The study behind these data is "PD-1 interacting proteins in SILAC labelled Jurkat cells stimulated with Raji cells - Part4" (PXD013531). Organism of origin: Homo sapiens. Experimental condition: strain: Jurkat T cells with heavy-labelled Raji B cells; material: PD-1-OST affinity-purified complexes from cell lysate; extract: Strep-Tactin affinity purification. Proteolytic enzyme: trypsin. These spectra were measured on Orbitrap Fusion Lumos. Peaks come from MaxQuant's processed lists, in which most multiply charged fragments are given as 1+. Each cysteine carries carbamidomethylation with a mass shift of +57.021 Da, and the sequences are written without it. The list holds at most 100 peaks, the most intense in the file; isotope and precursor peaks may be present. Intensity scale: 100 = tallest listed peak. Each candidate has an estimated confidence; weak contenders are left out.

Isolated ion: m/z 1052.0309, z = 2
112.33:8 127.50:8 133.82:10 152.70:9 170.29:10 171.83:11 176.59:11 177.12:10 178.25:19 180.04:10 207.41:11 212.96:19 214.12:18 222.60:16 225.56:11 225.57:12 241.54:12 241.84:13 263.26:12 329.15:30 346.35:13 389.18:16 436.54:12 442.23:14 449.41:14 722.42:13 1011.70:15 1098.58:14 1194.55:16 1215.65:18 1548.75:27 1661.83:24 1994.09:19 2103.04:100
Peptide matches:
- NVDLLSDMVQEHDEPILK[+8.0142]: very likely
Elemental formula: C84[13C]6H147N21[15N]2O32S; Calculated mass: 2102.0445 Da; Precursor error: +1.3 ppm; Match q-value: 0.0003; Neutral mass: 2102.047 Da; Order not fixed by the main ion series: N1-V2, S6-M8, V9-H12, D13-K18
Fragment matches:
214.12: b(2)
329.15: b(3)
442.23: b(4)
722.42: y(6)
1098.58: y(9)-H2O
1215.65: y(10)
1548.75: y(13)
1661.83: y(14)